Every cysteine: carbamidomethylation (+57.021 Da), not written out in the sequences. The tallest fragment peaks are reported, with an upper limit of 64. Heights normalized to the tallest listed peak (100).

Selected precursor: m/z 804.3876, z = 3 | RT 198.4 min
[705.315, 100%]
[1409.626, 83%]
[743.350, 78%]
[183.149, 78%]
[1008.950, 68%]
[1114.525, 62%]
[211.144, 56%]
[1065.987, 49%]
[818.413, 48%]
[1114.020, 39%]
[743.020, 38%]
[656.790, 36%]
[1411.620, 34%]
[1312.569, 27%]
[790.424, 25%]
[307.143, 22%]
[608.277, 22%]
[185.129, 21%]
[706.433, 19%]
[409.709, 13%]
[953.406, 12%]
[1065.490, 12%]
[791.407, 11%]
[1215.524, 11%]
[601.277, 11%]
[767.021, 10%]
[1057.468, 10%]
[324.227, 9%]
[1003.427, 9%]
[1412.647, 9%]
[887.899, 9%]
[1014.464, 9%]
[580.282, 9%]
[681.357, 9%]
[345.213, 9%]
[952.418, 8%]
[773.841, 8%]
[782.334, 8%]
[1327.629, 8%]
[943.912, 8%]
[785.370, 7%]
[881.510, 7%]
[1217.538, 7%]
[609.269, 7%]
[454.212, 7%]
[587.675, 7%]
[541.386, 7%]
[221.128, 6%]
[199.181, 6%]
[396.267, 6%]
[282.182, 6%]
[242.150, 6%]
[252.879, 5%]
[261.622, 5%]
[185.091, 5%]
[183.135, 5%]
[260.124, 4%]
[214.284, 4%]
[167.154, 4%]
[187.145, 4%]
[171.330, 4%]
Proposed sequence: IAPLLENNHPPPDLCEFFCK (confidence 99%)
Molecular formula: C109H163N27O31S2
Theoretical neutral mass: 2410.1450 Da
Neutral mass: 2410.141 Da
Identified fragments:
705.315: y11^2+
1409.626: y11
743.350: y18^3+ M+1
1008.950: y16^2+
1114.525: y18^2+ M+1
1114.020: y18^2+
743.020: y18^3+
656.790: y10^2+
1312.569: y10
307.143: y2
185.129: b2
1065.490: y17^2+
1215.524: y9
601.277: y4
324.227: int(PLL)
1003.427: y7
887.899: y14^2+
681.357: int(PLLENN)
952.418: y15^2+
773.841: y12^2+
454.212: y3
282.182: b3

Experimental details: Origin (species): Homo sapiens. Sample details: material: peripheral blood mononuclear cell nuclear extract; treatment: none (nuclear proteome); extract: nuclear extract, FASP digest; method: label-free, SAX fractionation; fraction: SAX pH 4. Dissociation method: HCD.